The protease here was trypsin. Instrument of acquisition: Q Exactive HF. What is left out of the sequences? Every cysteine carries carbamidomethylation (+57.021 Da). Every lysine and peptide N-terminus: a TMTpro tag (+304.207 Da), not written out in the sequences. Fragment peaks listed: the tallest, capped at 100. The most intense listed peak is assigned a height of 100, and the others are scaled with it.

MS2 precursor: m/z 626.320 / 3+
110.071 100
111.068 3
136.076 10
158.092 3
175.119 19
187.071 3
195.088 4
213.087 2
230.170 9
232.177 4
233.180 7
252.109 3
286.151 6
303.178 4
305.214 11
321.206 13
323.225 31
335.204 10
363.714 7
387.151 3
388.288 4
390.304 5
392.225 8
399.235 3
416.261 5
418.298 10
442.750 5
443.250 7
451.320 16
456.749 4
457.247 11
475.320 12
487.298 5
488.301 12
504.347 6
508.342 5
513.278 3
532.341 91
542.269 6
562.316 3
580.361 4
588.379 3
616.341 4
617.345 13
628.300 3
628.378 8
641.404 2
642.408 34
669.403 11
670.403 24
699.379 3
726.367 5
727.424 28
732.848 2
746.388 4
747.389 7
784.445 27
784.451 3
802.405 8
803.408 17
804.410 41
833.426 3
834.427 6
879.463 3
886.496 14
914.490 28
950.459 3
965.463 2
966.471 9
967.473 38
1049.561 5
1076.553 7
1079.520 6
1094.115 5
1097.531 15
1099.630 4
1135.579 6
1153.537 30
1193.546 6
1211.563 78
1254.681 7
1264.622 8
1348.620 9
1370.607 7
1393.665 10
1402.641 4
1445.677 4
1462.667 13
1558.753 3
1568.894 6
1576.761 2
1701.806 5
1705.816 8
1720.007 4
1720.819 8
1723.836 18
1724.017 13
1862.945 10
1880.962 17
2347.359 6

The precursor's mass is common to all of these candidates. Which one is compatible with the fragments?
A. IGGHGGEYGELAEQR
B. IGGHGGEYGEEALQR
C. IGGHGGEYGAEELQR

B
Matched b and y ion counts: 14 for A, 16 for B and 14 for C.

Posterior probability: 99%
Marked peaks:
110.071 imm H
136.076 imm Y
158.092 y_1-NH3
175.119 y_1
252.109 internal GGH
286.151 y_2-NH3
303.178 y_2
305.214 whole tag
335.204 b_4++
363.714 b_5++
387.151 internal GEEA
390.304 a_1
392.225 b_6++
399.235 y_3-NH3
416.261 y_3
418.298 b_1
456.749 b_7++
475.320 b_2
487.298 y_4
504.347 a_3
532.341 b_3
616.341 y_5
641.404 a_4
669.403 b_4
802.405 y_7
965.463 y_8
1402.641 y_13